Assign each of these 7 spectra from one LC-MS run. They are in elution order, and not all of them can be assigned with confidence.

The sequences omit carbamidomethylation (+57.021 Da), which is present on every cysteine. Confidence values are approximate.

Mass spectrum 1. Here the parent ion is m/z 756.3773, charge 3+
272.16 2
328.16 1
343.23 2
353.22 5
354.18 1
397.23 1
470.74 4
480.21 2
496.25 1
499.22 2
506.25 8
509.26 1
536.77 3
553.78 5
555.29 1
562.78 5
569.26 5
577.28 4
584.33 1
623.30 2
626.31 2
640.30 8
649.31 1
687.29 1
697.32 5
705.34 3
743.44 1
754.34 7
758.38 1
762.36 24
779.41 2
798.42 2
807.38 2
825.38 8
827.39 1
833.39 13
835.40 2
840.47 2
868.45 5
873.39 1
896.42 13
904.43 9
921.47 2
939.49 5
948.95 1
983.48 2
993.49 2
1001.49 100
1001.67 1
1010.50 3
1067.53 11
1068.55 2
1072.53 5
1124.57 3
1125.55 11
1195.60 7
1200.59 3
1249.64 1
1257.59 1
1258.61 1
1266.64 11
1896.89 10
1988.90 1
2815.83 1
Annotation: 506.25: y4 | 577.28: y5 +A | 705.34: y7 +GA | 762.36: y8 +G | 833.39: y9 +A | 904.43: y10 +A | 1001.49: y11 +P | 1072.53: y12 +A | 536.77: y12(2+) | 1200.59: y14 +GA | 1257.59: y15 +G | 1896.89: y24 | 948.95: y24(2+) | 272.16: b3 +LAS | 868.45: b11 | 939.49: b12 +A | 1067.53: b14 +AG | 1124.57: b15 +G | 1195.60: b16 +A | 1266.64: b17 +A | 983.48: y11-H2O | 1125.55: y13-H2O | 353.22: b4-H2O | 779.41: b10-H2O | 921.47: b12-H2O
Assignment: LASVPSGGAGAAAGGAAPAAGGAAEETK
Confidence in the match: almost certain, 99%
Matched intensity: 70%; Source protein: 60S acidic ribosomal protein P2 (PDIGIT_LOCUS2329, A0A9W4U5P8); Order not shown by the fragments: L1-S3, P5-A11, G22-A23, E25-K28

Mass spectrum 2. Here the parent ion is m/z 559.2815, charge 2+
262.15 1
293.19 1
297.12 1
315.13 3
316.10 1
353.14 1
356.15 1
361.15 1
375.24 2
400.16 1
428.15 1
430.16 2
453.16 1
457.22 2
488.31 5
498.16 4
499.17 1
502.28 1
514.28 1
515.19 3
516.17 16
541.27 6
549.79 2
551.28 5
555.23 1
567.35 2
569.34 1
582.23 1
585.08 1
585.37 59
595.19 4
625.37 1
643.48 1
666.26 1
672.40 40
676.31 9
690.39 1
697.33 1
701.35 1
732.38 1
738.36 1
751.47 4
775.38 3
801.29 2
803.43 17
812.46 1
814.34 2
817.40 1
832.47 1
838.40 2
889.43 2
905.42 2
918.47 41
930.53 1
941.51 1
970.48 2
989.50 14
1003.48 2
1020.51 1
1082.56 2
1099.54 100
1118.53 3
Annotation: 262.15: y2 +SR | 375.24: y3 +L | 488.31: y4 +I | 585.37: y5 +P | 293.19: y5(2+) | 672.40: y6 +S | 803.43: y7 +M | 918.47: y8 +D | 989.50: y9 +A | 315.13: b3 +QAD | 567.35: y5-H2O | 297.12: b3-H2O | 428.15: b4-H2O | 515.19: b5-H2O | 516.17: b5-NH3 | 838.40: b8-H2O
Assignment: QADMSPILSR
Confidence in the match: almost certain, 99%
Matched intensity: 52%; Source protein: Actin-related protein 2/3 complex subunit 5 (PDIGIT_LOCUS6851, A0A9W4XUX1); Order not shown by the fragments: S9-R10

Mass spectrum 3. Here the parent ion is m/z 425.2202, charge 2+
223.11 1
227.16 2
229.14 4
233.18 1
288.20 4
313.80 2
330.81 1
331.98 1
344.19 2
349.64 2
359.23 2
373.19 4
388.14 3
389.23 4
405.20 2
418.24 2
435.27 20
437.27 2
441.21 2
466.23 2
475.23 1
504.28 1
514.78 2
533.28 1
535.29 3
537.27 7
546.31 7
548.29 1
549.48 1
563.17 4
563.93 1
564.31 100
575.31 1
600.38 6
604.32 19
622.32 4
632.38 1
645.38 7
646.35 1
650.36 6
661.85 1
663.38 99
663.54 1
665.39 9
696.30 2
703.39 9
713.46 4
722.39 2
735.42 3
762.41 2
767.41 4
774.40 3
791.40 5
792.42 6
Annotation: 288.20: y2 +LR | 435.27: y3 +F | 564.31: y4 +E | 663.38: y5 +V | 792.42: y6 +E | 646.35: y5-NH3 | 774.40: y6-H2O
Assignment: GEVEFLR
Confidence in the match: almost certain, 99%
Matched intensity: 60%; Source protein: CAP-Gly domain-containing protein (PDIGIT_LOCUS2233, A0A9W4U6B8); Order not shown by the fragments: L6-R7

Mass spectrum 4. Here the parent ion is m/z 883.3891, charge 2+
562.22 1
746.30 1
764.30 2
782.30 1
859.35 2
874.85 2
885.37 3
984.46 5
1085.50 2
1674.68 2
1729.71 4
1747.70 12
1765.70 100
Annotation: 984.46: y8 | 1085.50: y9 +T | 562.22: b5-H2O | 764.30: b7-H2O
Assignment: YEGTETTPLSDYDFK
Confidence in the match: about even, 60%
Other contenders: something else (about even, 40%)

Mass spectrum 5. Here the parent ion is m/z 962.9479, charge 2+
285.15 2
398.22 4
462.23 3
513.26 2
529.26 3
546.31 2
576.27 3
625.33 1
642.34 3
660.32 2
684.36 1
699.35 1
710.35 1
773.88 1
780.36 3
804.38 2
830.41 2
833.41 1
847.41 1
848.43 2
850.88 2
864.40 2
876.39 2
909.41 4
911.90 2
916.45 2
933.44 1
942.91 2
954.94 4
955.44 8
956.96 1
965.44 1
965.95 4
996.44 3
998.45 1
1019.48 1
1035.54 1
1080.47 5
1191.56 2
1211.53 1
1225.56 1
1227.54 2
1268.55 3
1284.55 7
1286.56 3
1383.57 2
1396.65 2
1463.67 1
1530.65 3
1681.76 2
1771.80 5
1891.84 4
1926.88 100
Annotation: 462.23: y4 | 1396.65: y12 | 529.26: b5 | 642.34: b6 +L | 699.35: b7 +G | 933.44: b9 +FS | 1463.67: b13 | 916.45: b9-NH3
Assignment: NIATELGFSEQCIEDAK
Confidence in the match: highly likely, 90%
Matched intensity: 7%; Source protein: Succinate--CoA ligase [ADP-forming] subunit beta, mitochondrial (PDIGIT_LOCUS13543, A0A9W4UTC5); Order not shown by the fragments: N1-E5, F8-S9, E10-I13, E14-K17

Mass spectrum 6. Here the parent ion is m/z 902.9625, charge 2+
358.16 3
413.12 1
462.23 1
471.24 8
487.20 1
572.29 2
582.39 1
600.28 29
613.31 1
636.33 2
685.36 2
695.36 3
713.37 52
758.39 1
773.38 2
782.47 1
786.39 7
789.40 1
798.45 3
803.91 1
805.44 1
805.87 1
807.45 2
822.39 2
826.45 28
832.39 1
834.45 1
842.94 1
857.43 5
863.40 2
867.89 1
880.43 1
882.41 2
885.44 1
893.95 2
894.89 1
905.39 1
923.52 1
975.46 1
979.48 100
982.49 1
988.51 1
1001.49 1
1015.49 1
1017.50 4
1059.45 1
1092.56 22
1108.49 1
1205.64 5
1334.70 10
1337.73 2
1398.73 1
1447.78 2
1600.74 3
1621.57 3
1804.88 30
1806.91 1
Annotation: 979.48: y9 | 1092.56: y10 +I | 1205.64: y11 +I | 1334.70: y12 +E | 1447.78: y13 +I | 358.16: b3 +DEI | 471.24: b4 +I | 600.28: b5 +E | 713.37: b6 +I | 826.45: b7 +I | 923.52: b8 +P | 695.36: b6-H2O | 572.29: a5 | 798.45: a7 | 893.95: parent-H2O(2+)
Assignment: DEIIEIIPSSYNNVAK
Confidence in the match: highly likely, 90%
Matched intensity: 73%; Source protein: 6-phosphofructo-2-kinase domain-containing protein (PDIGIT_LOCUS5688, A0A9W4XL92); Order not shown by the fragments: D1-I3, S9-K16

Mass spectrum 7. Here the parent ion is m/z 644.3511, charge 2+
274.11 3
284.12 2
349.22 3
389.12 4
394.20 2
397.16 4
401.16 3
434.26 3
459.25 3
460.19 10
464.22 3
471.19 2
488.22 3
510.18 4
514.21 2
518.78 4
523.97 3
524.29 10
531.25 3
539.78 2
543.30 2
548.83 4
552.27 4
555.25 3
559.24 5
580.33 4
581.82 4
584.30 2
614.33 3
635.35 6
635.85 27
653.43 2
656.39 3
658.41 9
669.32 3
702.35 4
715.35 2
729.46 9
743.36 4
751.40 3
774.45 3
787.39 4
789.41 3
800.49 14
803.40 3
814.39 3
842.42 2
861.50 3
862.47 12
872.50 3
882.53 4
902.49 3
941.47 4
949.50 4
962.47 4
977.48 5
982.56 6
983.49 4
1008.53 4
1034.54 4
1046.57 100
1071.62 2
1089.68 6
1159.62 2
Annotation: 729.46: y7 | 800.49: y8 +A | 1071.62: y11 +GDV | 274.11: b3 +SEG | 389.12: b4 +D | 559.24: b6 +VA | 743.36: b8 +AL | 882.53: y9-NH3 | 635.35: parent-H2O(2+)
Assignment: SEGDVAALLSLGR
Confidence in the match: highly likely, 90%
Matched intensity: 13%; Source protein: Protein transport protein sec16 (PDIGIT_LOCUS4034, A0A9W4U7S9); Order not shown by the fragments: S1-E2, A7-L8, L9-R13

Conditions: The sample comes from Periconia digitata. Proteomic data were generated to support genome annotation of the fungus Periconia digitata, grown in several liquid media. Mycelium proteins were extracted sequentially with different buffers and analysed by LC-MS/MS. Sample conditions: strain: Y3 (CNCM I-4278); material: mycelium. Proteins were proteolysed with trypsin. The instrument in this experiment was timsTOF Pro.